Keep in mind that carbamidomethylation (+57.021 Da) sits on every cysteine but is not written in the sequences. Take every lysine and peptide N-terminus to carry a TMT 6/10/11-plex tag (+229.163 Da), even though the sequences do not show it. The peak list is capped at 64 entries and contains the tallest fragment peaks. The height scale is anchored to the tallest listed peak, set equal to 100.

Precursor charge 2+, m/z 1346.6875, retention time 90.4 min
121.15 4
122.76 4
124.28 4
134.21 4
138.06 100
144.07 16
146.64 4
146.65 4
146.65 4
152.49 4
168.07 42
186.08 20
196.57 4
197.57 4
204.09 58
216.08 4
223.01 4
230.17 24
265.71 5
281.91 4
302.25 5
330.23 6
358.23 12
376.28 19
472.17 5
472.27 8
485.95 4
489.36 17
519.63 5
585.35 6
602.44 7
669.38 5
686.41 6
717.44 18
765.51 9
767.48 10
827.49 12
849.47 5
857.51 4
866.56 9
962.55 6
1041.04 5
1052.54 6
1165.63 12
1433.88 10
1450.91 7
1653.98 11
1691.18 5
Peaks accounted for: 138.06 oxonium HexNAc fragment, 204.09 oxonium HexNAc, 168.07 oxonium HexNAc-2H2O, 230.17 cleaved tag, 186.08 oxonium HexNAc-H2O, 376.28 y1, 489.36 y2, 144.07 oxonium HexNAc fragment, 358.23 b1, 827.49 Y1++, 1653.98 Y1, 866.56 y5, 765.51 y4, 472.27 b2, 1450.91 Y0, 602.44 y3, 330.23 a1, 585.35 b3, 962.55 b6, 686.41 b4, 849.47 b5, 669.38 b4-NH3
Hits:
- QNITYLLK, glycosylated (about 1241 Da of glycan, composition uncertain) 0.90
Observed mass: 2691.360 Da

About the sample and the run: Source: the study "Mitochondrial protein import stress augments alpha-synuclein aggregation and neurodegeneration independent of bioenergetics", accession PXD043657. The biological material was derived from Mus musculus. Sample conditions: material: spinal cord, Triton X-100 insoluble fraction; extract: 0.5% Triton X-100 insoluble fraction. Proteins were cut into peptides with trypsin. Spectra were acquired on Orbitrap Fusion Lumos.